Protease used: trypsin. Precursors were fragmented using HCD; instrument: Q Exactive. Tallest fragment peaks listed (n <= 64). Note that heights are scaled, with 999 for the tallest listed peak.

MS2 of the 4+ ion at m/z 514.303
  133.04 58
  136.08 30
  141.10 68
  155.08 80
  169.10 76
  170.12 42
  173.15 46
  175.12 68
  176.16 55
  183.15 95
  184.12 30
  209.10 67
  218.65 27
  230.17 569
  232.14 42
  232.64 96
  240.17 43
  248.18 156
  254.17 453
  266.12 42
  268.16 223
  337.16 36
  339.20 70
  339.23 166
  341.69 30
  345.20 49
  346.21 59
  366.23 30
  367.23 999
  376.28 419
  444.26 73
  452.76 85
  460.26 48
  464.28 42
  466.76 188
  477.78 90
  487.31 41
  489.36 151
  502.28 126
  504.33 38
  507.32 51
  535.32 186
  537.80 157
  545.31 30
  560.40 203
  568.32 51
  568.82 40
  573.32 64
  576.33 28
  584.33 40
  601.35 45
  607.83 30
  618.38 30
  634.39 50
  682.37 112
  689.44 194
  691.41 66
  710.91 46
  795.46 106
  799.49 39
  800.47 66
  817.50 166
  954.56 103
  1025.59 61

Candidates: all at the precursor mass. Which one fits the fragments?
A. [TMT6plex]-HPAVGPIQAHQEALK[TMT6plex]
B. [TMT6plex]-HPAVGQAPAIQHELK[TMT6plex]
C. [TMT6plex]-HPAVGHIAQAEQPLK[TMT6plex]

[TMT6plex]-HPAVGPIQAHQEALK[TMT6plex], listed as A.

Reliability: 0.99
Annotation:
141.10	PA-CO internal
155.08	GP internal
169.10	PA internal
184.12	b1²⁺
209.10	AH internal
230.17	whole tag
232.64	b2²⁺
266.12	HQ internal
268.16	b3²⁺
337.16	QAH internal
339.20	PIQ internal
339.23	a1
346.21	b5²⁺
367.23	b1
376.28	y1
464.28	b2
477.78	y6²⁺
489.36	y2
507.32	a3
535.32	b3
560.40	y3
568.32	y8-H2O²⁺
568.82	y8-NH3²⁺
634.39	b4
689.44	y4
691.41	b5
710.91	y11²⁺
799.49	y5-H2O
800.47	y5-NH3
817.50	y5
954.56	y6
1025.59	y7